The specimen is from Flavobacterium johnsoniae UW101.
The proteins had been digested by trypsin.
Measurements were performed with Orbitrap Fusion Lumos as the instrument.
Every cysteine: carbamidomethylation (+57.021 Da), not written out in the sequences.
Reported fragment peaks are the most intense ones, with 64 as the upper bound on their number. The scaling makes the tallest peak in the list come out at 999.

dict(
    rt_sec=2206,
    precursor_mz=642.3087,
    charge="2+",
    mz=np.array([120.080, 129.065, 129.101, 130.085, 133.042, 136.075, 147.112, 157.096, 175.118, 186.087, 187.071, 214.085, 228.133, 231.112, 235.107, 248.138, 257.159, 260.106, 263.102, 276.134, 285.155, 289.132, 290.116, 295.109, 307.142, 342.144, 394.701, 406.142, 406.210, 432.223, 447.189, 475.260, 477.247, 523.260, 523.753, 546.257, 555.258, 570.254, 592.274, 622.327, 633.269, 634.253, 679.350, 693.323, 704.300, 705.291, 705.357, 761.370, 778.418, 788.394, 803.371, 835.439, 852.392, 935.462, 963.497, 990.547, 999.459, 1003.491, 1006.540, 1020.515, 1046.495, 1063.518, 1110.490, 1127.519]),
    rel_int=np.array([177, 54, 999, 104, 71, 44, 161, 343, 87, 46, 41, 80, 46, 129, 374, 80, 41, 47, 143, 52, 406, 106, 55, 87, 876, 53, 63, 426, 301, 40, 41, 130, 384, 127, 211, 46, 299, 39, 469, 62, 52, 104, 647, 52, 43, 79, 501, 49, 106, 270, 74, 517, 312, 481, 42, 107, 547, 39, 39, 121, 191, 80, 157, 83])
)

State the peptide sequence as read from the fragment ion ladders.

Precursor neutral mass is 1282.603 Da (m/z 642.3087, charge state 2+).

y ladder, read from the C-terminal end, beginning with water plus a proton (19.018):
y1 147.112: +128.094 = K
y2 307.142: +160.030 = C(+57.02)
y3 406.210: +99.068 = V
y4 477.247: +71.037 = A
y5 592.274: +115.027 = D
y6 705.357: +113.083 = L/I
y7 852.392: +147.035 = M(+15.99)
y8 999.459: +147.067 = F
y9 1127.519: +128.060 = Q
Gap between the last y ion and the whole peptide (MH+): 156.09 = a gap that could be R, or G + V

b series from the N-terminal end, starting value H+ (1.007):
b? 157.096: +156.089 = a gap that could be R, or G + V
b? 285.155: +128.059 = Q
b? 432.223: +147.068 = F

These singly charged ions give only part of the sequence: [156.089 Da]QFM[Oxidation]LDAVCK. Leu and Ile weigh the same, so both are written L.

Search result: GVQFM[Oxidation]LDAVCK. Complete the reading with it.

- GV: calculated 156.090, observed 156.089
Calculated mass 1282.605 Da; observed 1282.603 Da.

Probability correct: 0.99
Peak annotations:
* 129.101 = a2
* 307.142 = y2
* 999.459 = y8
* 705.357 = y6
* 935.462 = y8-CH4SO
* 592.274 = y5
* 285.155 = b3
* 477.247 = y4
* 157.096 = b2
* 852.392 = y7
* 406.210 = y3
* 555.258 = y9-H2O^2
* 788.394 = y7-CH4SO
* 120.080 = imm(F)
* 147.112 = y1
* 1110.490 = y9-NH3
* 289.132 = y2-H2O
* 130.085 = y1-NH3
* 295.109 = internal FM[Oxidation]
* 1127.519 = y9
* 248.138 = internal QF-CO
* 1063.518 = y9-CH4SO
* 133.042 = imm(C(cam))
* 290.116 = y2-NH3
* 276.134 = internal QF
* 260.106 = internal VC
* 228.133 = internal VQ
* 257.159 = a3
* 447.189 = internal M[Oxidation]LDA
* 187.071 = internal DA
* 432.223 = b4
Probably mixed in: DFGQGVGFGTAAR, charge 2, m/z 641.81; its peaks: y1 175.118, b2 263.102, y5 475.260, y6 622.327, y7 679.350, y8 778.418, y9 835.439, y10 963.497, y11 1020.515